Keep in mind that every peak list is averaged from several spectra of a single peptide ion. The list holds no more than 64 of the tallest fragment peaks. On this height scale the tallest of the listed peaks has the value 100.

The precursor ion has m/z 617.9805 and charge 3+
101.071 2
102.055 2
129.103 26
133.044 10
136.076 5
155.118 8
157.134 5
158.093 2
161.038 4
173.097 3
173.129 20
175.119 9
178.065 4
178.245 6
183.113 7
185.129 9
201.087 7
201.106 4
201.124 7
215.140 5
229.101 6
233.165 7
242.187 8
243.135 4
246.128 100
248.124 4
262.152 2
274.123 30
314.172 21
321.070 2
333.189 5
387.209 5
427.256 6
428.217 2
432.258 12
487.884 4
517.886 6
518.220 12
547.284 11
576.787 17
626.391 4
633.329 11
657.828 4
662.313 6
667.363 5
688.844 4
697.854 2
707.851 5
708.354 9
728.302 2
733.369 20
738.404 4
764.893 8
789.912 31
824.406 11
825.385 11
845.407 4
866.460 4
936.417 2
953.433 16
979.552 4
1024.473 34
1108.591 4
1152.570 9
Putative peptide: C(+57.02)IIAEIKAQYDDVASR
P(correct): 99%
PTMs: carbamidomethylation on C1
Calculated monoisotopic mass: 1850.9196 Da
Matched intensity: 68%
From protein: Keratin, type II cuticular Hb5 (KRT85, P78386)
Peak labels: y1 175.119; y2 262.152; y3 333.189; y4 432.258; y5 547.284; y6 662.313; y7 825.385; y8 953.433; y9 1024.473; y10 1152.570; y10^2 576.787; y11^2 633.329; y12^2 697.854; y13^2 733.369; y14^2 789.912; b2 274.123; b3 387.209; y1-NH3 158.093; y8-NH3 936.417; y12-H2O^2 688.844; a1 133.044; a2 246.128; internal-IA-CO 157.134; internal-IA 185.129; internal-AE 201.087; internal-EI-CO 215.140; internal-IK 242.187; internal-EI 243.135; internal-IAE 314.172; internal-IIAE 427.256; Imm-Q 101.071; Imm-E 102.055; Imm-Y 136.076

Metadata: organism=Homo sapiens. Fragmentation technique: HCD.